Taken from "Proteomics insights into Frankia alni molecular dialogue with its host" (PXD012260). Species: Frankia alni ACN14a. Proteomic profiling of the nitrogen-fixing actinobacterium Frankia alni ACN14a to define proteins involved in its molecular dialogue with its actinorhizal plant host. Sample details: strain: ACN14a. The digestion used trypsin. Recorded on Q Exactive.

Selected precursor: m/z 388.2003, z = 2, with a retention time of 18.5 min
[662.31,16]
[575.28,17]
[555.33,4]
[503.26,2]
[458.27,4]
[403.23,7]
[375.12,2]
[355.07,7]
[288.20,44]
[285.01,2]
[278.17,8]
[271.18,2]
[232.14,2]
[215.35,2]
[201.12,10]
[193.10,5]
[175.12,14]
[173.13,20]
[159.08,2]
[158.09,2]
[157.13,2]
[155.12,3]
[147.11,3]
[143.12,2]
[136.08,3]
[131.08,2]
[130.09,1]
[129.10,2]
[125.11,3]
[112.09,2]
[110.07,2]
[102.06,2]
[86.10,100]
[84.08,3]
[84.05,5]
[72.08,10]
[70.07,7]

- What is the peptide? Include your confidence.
  LSGDDIR (prob. 0.99)

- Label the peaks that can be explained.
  {"Imm-L/I": 86.10, "y2": 288.20, "a2": 173.13, "y5": 575.28, "y6": 662.31, "y1": 175.12, "b2": 201.12, "y3": 403.23, "internal-SGDD": 375.12, "y1-NH3": 158.09, "Imm-R-NH3": 112.09, "y2-NH3": 271.18}